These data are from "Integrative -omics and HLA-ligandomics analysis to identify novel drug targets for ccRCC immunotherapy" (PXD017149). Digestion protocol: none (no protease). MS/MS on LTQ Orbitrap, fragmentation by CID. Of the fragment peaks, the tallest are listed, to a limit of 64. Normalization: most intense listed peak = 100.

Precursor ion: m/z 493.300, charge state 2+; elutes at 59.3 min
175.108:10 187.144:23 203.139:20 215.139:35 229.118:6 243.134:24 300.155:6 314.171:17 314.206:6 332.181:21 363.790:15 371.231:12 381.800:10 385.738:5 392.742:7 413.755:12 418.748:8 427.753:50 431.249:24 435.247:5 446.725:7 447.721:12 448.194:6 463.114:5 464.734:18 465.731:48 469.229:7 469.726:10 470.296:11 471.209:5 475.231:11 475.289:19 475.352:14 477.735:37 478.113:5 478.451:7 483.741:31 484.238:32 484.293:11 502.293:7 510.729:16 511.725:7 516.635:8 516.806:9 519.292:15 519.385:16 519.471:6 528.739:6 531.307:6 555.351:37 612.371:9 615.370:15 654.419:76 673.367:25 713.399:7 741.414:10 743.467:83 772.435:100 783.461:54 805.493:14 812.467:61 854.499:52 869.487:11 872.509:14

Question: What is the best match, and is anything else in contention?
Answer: IEKLAVEAL
Estimated confidence: near certain, 99%
Alternatives: -

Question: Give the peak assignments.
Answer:
| m/z | ion |
|---|---|
| 203.139 | y2 |
| 332.181 | y3 |
| 431.249 | y4 |
| 502.293 | y5 |
| 615.370 | y6 |
| 743.467 | y7 |
| 872.509 | y8 |
| 243.134 | b2 |
| 371.231 | b3 |
| 555.351 | b5 |
| 654.419 | b6 |
| 783.461 | b7 |
| 854.499 | b8 |
| 427.753 | b8(2+) |
| 314.171 | y3-H2O |
| 418.748 | b8-H2O(2+) |
| 215.139 | a2 |
| 484.293 | prec-H2O(2+) |
| 229.118 | int. VE |
| 300.155 | int. AVE |

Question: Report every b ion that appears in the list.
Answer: b2, b3, b5, b6, b7 and b8.